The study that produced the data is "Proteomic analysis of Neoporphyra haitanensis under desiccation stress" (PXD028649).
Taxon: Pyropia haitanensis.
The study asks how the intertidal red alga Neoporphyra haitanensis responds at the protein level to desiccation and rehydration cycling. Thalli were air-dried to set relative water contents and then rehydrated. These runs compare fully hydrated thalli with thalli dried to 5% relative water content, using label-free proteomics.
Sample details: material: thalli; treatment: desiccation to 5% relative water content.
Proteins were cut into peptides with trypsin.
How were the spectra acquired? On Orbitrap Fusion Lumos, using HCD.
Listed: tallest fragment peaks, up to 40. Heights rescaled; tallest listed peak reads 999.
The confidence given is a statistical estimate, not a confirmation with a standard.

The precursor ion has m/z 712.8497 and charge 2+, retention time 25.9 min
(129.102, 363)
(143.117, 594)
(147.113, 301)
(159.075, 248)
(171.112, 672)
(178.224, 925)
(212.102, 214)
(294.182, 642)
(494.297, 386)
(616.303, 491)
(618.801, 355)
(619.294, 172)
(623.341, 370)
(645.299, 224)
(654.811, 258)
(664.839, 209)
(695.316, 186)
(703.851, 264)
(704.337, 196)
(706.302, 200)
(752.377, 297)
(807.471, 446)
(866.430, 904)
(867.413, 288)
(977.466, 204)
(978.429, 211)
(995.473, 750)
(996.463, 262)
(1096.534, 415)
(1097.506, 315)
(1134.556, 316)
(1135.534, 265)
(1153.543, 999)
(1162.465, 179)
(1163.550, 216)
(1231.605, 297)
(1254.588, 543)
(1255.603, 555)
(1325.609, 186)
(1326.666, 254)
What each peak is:
147.113,y1 +K
294.182,y2 +F
494.297,y4 +SI
623.341,y5 +E
752.377,y6 +E
866.430,y7 +N
995.473,y8 +E
1096.534,y9 +T
1153.543,y10 +G
1254.588,y11 +T
1325.609,y12 +A
171.112,b2 +VA
129.102,y1-H2O
977.466,y8-H2O
978.429,y8-NH3
1135.534,y10-H2O
618.801,y11-H2O++
619.294,y11-NH3++
654.811,y12-NH3++
143.117,a2
703.851,p-H2O++
704.337,p-NH3++
159.075,internal TG
Candidate: VATGTENEESIFK
Confidence: confident, 99%
Molecular formula: C61H97N15O24; Calculated mass: 1423.6831 Da; Intensity explained: 63%; Bond coverage: 11 of 12; Protein match: Uncharacterized protein (I4F81_005209, A0ACC3BYS5); Protein positions: 310-322